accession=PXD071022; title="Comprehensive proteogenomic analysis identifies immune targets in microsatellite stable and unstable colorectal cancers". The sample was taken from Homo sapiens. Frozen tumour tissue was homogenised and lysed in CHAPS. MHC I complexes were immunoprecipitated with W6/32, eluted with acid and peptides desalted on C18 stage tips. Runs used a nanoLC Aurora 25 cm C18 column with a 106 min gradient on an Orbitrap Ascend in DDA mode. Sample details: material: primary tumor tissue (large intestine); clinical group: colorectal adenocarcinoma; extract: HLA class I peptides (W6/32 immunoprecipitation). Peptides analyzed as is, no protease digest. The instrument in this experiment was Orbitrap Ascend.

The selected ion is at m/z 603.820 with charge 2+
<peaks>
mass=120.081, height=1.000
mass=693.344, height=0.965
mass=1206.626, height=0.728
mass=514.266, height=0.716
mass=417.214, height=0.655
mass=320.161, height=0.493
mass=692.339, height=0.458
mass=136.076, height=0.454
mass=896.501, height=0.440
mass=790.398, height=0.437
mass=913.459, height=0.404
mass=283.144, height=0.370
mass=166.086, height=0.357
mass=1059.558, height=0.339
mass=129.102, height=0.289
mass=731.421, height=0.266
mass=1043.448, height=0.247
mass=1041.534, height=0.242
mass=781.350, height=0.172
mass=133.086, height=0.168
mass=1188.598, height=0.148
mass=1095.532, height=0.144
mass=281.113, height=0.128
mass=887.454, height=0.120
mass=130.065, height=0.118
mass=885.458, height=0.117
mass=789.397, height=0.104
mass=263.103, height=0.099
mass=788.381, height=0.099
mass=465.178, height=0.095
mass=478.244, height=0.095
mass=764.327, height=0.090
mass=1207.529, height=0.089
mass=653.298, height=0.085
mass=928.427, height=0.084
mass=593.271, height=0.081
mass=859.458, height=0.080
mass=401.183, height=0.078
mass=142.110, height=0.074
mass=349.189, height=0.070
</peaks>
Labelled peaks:
mz,ion
166.086,y1 +F
896.501,y7
1059.558,y8 +Y
653.298,b5
913.459,b7 +FL
1041.534,b8 +K
283.144,a2
885.458,a7
1206.626,precursor
120.081,immonium F
136.076,immonium Y
ID: FYADRFLKF, secure
Mods: none
Molecular formula: C61H83N13O13
Theoretical neutral mass: 1205.6233 Da
Explained intensity: 40%
Bonds covered: 5 of 8
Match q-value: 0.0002
Likely interfering peptide: KYWDVPPPGF (2+, m/z 603.30): y3 320.161, y4 417.214, b3 478.244, y5 514.266, b4 593.271, b5 692.339, b6 789.397